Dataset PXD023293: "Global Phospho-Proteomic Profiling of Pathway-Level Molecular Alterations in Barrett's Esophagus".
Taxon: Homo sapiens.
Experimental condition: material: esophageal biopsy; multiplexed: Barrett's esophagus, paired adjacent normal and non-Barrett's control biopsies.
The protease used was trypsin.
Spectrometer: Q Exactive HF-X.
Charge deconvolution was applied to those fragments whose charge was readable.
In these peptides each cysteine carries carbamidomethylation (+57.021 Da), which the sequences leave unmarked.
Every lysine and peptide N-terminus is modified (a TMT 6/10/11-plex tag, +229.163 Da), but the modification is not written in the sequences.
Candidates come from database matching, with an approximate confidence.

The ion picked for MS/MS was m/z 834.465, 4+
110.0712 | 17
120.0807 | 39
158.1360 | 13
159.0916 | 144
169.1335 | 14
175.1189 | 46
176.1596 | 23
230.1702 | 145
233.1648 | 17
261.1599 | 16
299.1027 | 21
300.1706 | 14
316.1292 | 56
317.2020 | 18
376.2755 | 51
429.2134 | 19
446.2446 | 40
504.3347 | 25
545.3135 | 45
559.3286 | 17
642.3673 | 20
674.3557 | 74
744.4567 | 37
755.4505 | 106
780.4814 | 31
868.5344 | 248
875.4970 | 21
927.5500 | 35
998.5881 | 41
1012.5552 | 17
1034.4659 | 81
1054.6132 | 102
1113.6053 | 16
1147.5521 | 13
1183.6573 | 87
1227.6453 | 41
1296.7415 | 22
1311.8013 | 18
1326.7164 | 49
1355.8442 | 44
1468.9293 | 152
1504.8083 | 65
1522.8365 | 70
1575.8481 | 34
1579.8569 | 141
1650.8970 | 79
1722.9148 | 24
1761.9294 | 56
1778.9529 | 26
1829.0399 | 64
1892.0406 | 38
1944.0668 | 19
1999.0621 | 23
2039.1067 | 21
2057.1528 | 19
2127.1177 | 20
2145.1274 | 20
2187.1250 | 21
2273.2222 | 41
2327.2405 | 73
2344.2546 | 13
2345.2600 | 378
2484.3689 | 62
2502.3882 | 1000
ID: VSEPLLWELFLQAGPVVNTHMPKDR
Match confidence: confident
Elemental formula: C148[13C]8H246N36[15N]2O40S | Calculated mass: 3333.8313 Da | Cleavages seen: 19 of 24 | Protein: Splicing factor 3B subunit 4 (SF3B4, Q15427) | Protein's organism: Homo sapiens | Precursor neutral mass: 3333.831 Da | Residues whose order the peaks leave open: V1-E3, P15-V16, P22-D24
Fragment assignments: 110.0712 -> imm. H, 120.0807 -> imm. F, 159.0916 -> imm. W, 175.1189 -> y1, 230.1702 -> cleaved tag, 429.2134 -> internal-LWE, 545.3135 -> b3, 642.3673 -> b4, 744.4567 -> y4, 755.4505 -> b5, 868.5344 -> b6, 875.4970 -> y5, 1012.5552 -> y6, 1054.6132 -> b7, 1113.6053 -> y7, 1183.6573 -> b8, 1227.6453 -> y8, 1296.7415 -> b9, 1326.7164 -> y9, 1522.8365 -> y11, 1579.8569 -> y12, 1650.8970 -> y13, 1761.9294 -> y14-NH3, 1778.9529 -> y14, 1892.0406 -> y15, 2039.1067 -> y16